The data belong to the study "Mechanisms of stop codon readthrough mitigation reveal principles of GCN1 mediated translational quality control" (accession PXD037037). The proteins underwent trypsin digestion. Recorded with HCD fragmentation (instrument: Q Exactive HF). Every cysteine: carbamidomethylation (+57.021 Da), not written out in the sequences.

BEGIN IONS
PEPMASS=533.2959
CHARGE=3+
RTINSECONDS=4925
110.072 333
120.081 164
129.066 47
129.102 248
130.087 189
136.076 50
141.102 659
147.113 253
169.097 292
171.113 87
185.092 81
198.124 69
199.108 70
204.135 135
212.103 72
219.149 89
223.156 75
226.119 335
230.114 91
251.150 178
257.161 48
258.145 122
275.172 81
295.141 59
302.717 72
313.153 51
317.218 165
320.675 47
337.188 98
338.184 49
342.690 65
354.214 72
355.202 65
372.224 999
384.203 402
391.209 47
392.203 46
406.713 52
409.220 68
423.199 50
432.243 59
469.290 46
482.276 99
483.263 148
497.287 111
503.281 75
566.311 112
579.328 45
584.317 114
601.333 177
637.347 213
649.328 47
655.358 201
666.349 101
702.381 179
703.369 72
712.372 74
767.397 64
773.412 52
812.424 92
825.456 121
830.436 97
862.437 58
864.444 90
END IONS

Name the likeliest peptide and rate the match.
FVHLSALGATTQPQK
Estimated confidence: 0.99
Alternatives: none

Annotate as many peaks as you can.
imm(H): 110.072
imm(F): 120.081
internal GA: 129.066
y1-H2O: 129.102
y1-NH3: 130.087
y1: 147.113
internal LG: 171.113
internal QP-CO: 198.124
internal TQ-H2O: 212.103
a2: 219.149
internal HL-CO: 223.156
internal QP: 226.119
internal TQ: 230.114
internal HL: 251.150
y2-H2O: 257.161
y2-NH3: 258.145
y2: 275.172
internal HLS: 338.184
y6-H2O++: 342.690
y3-H2O: 354.214
y3-NH3: 355.202
y3: 372.224
b3: 384.203
y8-H2O++: 406.713
internal HLSA: 409.220
a4: 469.290
y4-H2O: 482.276
y4-NH3: 483.263
b4: 497.287
b5-H2O: 566.311
b5: 584.317
y5: 601.333
b6-H2O: 637.347
b6: 655.358
y6: 702.381
y7: 773.412
y8-H2O: 812.424
b8: 825.456
y8: 830.436

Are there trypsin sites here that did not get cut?
None present.

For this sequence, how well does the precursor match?
By calculation the m/z is 533.2947, which means an error of +2.2 ppm.

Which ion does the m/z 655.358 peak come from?
mz=655.358; ion=b6; description=the first 6 residues (FVHLSA), charge 1+

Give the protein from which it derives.
NADH dehydrogenase [ubiquinone] 1 alpha subcomplex subunit 9, mitochondrial (nduf-9, Q9N3H3, Caenorhabditis elegans), residues 170 to 184.